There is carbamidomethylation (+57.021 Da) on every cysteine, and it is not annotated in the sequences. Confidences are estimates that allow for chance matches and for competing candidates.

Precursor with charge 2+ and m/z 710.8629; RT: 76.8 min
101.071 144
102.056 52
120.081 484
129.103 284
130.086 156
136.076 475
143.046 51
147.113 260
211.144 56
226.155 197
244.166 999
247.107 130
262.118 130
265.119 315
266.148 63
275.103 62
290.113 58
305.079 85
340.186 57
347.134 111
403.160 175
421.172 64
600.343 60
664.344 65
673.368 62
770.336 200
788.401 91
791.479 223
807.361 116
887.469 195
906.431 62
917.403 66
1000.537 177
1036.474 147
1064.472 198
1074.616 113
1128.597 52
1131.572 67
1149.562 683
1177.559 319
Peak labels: {"147.113": "y1", "244.166": "y2", "788.401": "y6", "887.469": "y7", "1128.597": "y9", "421.172": "b3", "770.336": "b6", "917.403": "b7", "1064.472": "b8", "1177.559": "b9", "129.103": "y1-H2O", "130.086": "y1-NH3", "226.155": "y2-H2O", "275.103": "b2-H2O", "403.160": "b3-H2O", "102.056": "a1", "265.119": "a2", "1036.474": "a8", "1149.562": "a9", "211.144": "internal LP", "101.071": "immonium Q", "120.081": "immonium F", "136.076": "immonium Y"}
Possible identities:
1. EYQIVDFFLPK with a sodium ion in place of a proton (+21.982 Da) (unlocalised) - high
Species: Sordaria macrospora; Measured neutral mass: 1419.711 Da

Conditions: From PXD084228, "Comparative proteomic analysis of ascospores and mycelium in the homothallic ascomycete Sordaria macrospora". The biological material was derived from Sordaria macrospora. The peptides come from proteins digested with trypsin. Tandem mass spectra were obtained on Q Exactive HF by means of HCD fragmentation.